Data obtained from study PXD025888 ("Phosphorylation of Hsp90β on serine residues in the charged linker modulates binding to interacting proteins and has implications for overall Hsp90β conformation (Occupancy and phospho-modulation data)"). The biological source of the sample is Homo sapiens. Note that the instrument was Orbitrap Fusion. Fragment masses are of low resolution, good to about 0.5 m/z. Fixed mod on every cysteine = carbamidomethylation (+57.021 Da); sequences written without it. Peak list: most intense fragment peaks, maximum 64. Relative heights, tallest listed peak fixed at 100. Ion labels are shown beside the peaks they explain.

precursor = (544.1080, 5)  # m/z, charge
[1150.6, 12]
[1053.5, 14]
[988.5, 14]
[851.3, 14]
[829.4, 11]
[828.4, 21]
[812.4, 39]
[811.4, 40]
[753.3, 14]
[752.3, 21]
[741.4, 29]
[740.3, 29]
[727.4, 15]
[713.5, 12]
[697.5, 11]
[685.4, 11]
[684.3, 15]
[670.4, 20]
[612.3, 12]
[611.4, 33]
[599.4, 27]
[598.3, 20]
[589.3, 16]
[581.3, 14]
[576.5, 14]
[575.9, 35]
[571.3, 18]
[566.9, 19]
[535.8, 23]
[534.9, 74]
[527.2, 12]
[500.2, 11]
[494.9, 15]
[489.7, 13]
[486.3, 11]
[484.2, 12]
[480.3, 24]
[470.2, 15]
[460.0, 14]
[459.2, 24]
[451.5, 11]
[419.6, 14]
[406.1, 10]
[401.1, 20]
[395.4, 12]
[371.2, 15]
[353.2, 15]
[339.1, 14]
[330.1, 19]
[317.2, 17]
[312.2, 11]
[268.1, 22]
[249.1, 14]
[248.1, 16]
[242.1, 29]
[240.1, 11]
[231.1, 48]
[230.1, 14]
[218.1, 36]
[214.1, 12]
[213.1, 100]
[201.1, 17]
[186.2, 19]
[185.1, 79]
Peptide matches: unassigned
Measured neutral mass: 2715.504 Da